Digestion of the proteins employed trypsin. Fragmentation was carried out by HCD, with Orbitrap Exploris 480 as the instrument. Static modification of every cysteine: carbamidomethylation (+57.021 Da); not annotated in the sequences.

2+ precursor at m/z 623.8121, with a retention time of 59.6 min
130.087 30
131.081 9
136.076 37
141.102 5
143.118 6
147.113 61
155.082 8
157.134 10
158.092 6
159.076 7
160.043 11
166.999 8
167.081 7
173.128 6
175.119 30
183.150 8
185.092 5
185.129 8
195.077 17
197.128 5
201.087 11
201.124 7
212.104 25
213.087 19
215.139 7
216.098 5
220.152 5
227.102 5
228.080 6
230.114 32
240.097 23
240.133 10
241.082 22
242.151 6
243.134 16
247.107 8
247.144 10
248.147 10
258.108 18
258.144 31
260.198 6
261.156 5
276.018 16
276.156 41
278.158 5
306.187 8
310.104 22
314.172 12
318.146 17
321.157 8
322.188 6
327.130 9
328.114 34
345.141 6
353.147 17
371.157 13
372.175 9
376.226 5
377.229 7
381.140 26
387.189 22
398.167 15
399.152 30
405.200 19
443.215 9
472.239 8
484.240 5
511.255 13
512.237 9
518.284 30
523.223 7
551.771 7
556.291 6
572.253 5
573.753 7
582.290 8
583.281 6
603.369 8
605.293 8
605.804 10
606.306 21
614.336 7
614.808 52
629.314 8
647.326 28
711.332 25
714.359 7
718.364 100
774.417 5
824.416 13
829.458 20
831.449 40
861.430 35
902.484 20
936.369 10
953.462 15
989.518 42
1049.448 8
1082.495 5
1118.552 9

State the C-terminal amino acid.
Lysine [K].

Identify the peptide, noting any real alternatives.
QESAIAELEEK (almost certain, 99%)

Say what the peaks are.
m/z 147.113: y1
m/z 276.156: y2
m/z 405.200: y3
m/z 518.284: y4
m/z 647.326: y5
m/z 718.364: y6
m/z 831.449: y7
m/z 902.484: y8
m/z 989.518: y9
m/z 1118.552: y10
m/z 258.108: b2
m/z 345.141: b3
m/z 130.087: y1-17
m/z 258.144: y2-18
m/z 387.189: y3-18
m/z 629.314: y5-18
m/z 240.097: b2-18
m/z 241.082: b2-17
m/z 327.130: b3-18
m/z 328.114: b3-17
m/z 398.167: b4-18
m/z 399.152: b4-17
m/z 511.255: b5-18
m/z 512.237: b5-17
m/z 582.290: b6-18
m/z 711.332: b7-18
m/z 824.416: b8-18
m/z 953.462: b9-18
m/z 1082.495: b10-18
m/z 230.114: a2
m/z 614.808: parent-18^2
m/z 131.081: int(SA-28)
m/z 157.134: int(AI-28)
m/z 159.076: int(SA)
m/z 185.129: int(AI)
m/z 201.087: int(AE)
m/z 215.139: int(EL-28)
m/z 243.134: int(EL)
m/z 314.172: int(IAE)
m/z 372.175: int(ELE)
m/z 443.215: int(AELE)

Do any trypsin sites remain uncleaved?
No, none.

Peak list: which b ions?
b2 and b3.

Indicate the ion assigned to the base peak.
At m/z 718.364 the ion is y6, which denotes the last 6 residues (AELEEK), charge 1+.

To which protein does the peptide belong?
Myosin heavy chain, non-muscle (A0A8R2QZ99), residues 1035 to 1045 (shared; other genes: 2).